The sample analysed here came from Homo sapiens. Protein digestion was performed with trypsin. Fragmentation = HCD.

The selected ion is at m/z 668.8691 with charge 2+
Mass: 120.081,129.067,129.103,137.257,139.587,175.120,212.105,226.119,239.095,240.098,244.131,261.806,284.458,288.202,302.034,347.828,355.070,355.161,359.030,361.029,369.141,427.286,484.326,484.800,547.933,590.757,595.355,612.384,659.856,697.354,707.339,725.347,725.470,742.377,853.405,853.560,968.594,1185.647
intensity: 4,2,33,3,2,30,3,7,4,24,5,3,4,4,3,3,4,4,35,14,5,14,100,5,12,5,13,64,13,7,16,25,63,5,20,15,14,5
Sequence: (pyro)-QQEDKLQPVLR
P(correct): 99%
Formula: C58H97N17O19
Intensity explained: 75%
Backbone bonds with an ion: 8 of 10
Protein: Inhibitory synaptic factor 2A (INSYN2A, Q6ZSG2)
Taxon: Homo sapiens
Residues the ladder does not order: Q1-Q2, P8-V9
Marked peaks: 484.326 -> y_4 | 612.384 -> y_5 | 725.470 -> y_6 | 175.120 -> y_1 | 725.347 -> b_6 | 240.098 -> b_2 | 853.405 -> b_7 | 707.339 -> b_6-H2O | 853.560 -> y_7 | 968.594 -> y_8 | 427.286 -> y_7++ | 595.355 -> y_5-NH3 | 659.856 -> precursor-H2O++ | 226.119 -> int. QP | 697.354 -> a_6 | 369.141 -> b_3 | 244.131 -> int. DK | 484.800 -> y_8++ | 288.202 -> y_2 | 212.105 -> a_2